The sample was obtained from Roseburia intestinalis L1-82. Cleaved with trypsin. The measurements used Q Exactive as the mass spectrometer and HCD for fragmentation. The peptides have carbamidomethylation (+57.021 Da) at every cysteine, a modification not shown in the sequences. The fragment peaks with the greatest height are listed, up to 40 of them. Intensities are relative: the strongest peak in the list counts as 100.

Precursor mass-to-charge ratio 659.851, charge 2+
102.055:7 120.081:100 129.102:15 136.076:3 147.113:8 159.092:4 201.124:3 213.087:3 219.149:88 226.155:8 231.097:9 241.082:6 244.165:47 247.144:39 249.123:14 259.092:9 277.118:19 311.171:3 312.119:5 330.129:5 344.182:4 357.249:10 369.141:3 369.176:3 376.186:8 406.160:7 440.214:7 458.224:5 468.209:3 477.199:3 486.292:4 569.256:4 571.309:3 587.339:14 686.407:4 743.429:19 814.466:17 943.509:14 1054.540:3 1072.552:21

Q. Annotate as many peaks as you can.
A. 147.113 y1 +K, 244.165 y2 +P, 357.249 y3 +L, 486.292 y4 +E, 587.339 y5 +T, 686.407 y6 +V, 743.429 y7 +G, 814.466 y8 +A, 943.509 y9 +E, 1072.552 y10 +E, 247.144 b2 +VF, 376.186 b3 +E, 129.102 y1-H2O, 226.155 y2-H2O, 1054.540 y10-H2O, 219.149 a2, 201.124 int. VT, 213.087 int. TE-H2O, 231.097 int. TE, 241.082 int. EE-H2O, 249.123 int. FE-CO, 259.092 int. EE, 277.118 int. FE, 312.119 int. EEA-H2O, 330.129 int. EEA, 344.182 int. TEL, 406.160 int. FEE, 477.199 int. FEEA, 102.055 imm. E, 120.081 imm. F

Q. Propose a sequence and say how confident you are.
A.
1. VFEEAGVTELPK | 0.99

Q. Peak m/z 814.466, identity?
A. That's y8 at m/z 814.466, in other words the last 8 residues (AGVTELPK), charge 1+.

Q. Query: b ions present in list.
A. b2 and b3.

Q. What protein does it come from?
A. ABC transporter, solute-binding protein (msmE, C7G6G6), residues 203 to 214.